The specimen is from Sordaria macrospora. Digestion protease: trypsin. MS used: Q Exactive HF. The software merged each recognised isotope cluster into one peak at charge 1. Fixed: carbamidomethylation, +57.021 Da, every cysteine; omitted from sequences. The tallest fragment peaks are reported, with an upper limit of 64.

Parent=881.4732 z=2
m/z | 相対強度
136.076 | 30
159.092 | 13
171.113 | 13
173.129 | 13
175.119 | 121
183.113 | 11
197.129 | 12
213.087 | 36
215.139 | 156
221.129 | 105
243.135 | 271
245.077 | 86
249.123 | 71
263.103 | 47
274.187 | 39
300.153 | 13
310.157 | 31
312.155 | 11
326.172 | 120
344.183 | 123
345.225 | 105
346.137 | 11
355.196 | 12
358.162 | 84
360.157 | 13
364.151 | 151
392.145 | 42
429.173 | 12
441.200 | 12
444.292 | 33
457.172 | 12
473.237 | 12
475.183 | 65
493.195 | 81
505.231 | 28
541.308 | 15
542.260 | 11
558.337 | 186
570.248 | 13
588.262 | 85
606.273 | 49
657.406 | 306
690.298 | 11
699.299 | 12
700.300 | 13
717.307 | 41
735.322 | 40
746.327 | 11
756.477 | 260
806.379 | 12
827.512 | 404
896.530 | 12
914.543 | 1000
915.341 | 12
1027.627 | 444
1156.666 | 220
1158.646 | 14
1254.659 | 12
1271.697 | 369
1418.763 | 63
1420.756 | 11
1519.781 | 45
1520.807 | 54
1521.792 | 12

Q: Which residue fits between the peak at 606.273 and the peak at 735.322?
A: A gap of 129.049 fits glutamate (E), residue mass 129.043.

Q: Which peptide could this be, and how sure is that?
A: LETFDELSAVVNVAVR
Probability correct: 99%

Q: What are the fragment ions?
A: {"int AV": 171.113, "y1": 175.119, "a2": 215.139, "int TF-CO": 221.129, "b2": 243.135, "int DE": 245.077, "int TF": 249.123, "int FD": 263.103, "y2": 274.187, "b3-H2O": 326.172, "b3": 344.183, "y3": 345.225, "int DEL": 358.162, "int TFD": 364.151, "int FDE": 392.145, "y4": 444.292, "b4-H2O": 473.237, "int ETFD": 493.195, "int FDEL": 505.231, "y5-NH3": 541.308, "y5": 558.337, "b5-H2O": 588.262, "b5": 606.273, "y6": 657.406, "b6-H2O": 717.307, "b6": 735.322, "y7": 756.477, "y8": 827.512, "y9-H2O": 896.530, "y9": 914.543, "y10": 1027.627, "y11": 1156.666, "y12": 1271.697, "y13": 1418.763}

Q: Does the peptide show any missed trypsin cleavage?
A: No missed sites.

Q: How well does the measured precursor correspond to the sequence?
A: Theoretical m/z 881.4727; mass error +0.6 ppm.

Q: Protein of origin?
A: Biotin carboxylase (SMACR_09567, A0A8S8ZG96), residues 1231 to 1246.

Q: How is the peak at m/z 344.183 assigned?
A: The ion observed at m/z 344.183 is b3. It represents the first 3 residues (LET), charge 1+.